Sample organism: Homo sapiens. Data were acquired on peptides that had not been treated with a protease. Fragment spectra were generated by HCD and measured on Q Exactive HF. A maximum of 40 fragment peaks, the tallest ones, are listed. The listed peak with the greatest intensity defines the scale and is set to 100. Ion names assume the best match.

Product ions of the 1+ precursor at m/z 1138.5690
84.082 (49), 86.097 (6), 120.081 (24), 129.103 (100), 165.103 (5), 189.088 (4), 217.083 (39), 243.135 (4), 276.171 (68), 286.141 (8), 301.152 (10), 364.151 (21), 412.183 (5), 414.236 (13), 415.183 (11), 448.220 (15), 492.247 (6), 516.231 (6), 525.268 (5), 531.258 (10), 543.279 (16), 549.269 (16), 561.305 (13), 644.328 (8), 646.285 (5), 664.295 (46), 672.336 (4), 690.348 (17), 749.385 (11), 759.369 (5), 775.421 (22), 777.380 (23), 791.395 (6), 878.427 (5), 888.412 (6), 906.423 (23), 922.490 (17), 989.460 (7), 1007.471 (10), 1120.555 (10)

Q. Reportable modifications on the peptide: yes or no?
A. Negative.

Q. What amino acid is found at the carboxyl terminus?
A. L/I (leucine or isoleucine).

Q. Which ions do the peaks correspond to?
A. 775.421 = y7, 922.490 = y8, 217.083 = b2, 364.151 = b3, 492.247 = b4, 549.269 = b5, 664.295 = b6, 777.380 = b7, 906.423 = b8, 1007.471 = b9, 531.258 = b5-H2O, 646.285 = b6-H2O, 759.369 = b7-H2O, 888.412 = b8-H2O, 989.460 = b9-H2O, 189.088 = a2, 749.385 = a7, 878.427 = a8, 1120.555 = precursor-H2O, 243.135 = int(LE), 276.171 = int(FK), 286.141 = int(GDL), 301.152 = int(KGD), 414.236 = int(KGDL), 415.183 = int(GDLE), 448.220 = int(FKGD), 84.082 = Imm-K-NH3, 86.097 = Imm-L/I, 120.081 = Imm-F

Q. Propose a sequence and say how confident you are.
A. SEFKGDLETL
Reliability: very strong
Next best: nothing close